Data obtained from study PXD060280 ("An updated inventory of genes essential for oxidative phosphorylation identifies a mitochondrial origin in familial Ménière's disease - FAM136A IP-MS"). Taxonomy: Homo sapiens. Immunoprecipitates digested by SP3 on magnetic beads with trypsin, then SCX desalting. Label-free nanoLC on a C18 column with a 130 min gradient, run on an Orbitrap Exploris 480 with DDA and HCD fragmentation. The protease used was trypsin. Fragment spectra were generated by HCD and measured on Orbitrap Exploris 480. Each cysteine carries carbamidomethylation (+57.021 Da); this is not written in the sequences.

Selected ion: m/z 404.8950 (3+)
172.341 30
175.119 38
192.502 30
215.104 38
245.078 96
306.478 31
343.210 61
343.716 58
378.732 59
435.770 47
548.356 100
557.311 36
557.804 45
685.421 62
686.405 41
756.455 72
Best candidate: VDELAHFLLR
Match confidence: 0.99
Monoisotopic mass: 1211.6663 Da
Precursor error: -2.5 ppm
Explained intensity: 67%
Bond coverage: 6 of 9
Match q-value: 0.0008
Protein match: Melanoma-associated antigen 4 (MAGEA4, P43358)
Residues: 114-123
Organism: Homo sapiens
Residues whose order the peaks leave open: E3-L4, F7-L9
Annotated peaks: y1 at 175.119, y4 at 548.356, y5 at 685.421, y5^2 at 343.210, y6 at 756.455, y6^2 at 378.732, y9^2 at 557.311, b2 at 215.104, internal-DE at 245.078